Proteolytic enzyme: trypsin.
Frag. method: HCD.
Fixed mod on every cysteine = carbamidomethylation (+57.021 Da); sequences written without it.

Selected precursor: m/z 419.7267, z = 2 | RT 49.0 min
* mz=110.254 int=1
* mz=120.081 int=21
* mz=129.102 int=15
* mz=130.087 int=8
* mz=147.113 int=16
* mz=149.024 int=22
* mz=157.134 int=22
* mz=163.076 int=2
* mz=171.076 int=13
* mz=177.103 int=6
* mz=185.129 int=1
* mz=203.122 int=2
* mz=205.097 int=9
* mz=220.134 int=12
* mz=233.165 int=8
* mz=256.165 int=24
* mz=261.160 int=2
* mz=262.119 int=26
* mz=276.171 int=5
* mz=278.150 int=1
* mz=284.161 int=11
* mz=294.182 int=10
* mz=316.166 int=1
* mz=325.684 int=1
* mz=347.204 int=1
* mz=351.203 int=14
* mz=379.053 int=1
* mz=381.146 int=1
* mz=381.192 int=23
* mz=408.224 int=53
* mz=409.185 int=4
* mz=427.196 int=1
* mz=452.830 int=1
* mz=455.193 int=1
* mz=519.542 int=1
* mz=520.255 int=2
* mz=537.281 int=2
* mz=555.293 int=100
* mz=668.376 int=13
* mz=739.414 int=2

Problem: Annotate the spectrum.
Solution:
y1 +K	147.11
y2 +F	294.18
y3 +G	351.20
y4 +G	408.22
y5 +F	555.29
y5++	278.15
y6 +I	668.38
y7 +A	739.41
b2 +(ac)-GA	171.08
b3 +I	284.16
y1-H2O	129.10
y1-NH3	130.09
y2-H2O	276.17
a3	256.17
int. AI-CO	157.13
int. FG-CO	177.10
int. AI	185.13
int. FG	205.10
int. IF-CO	233.17
int. IF	261.16
int. FGG	262.12
int. FGGF	409.19
immonium F	120.08

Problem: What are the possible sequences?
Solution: {"(ac)-GAIFGGFK": "99%"}

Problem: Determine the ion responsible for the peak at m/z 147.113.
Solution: The annotation at m/z 147.113 is y1, which stands for the last residue (K), charge 1+.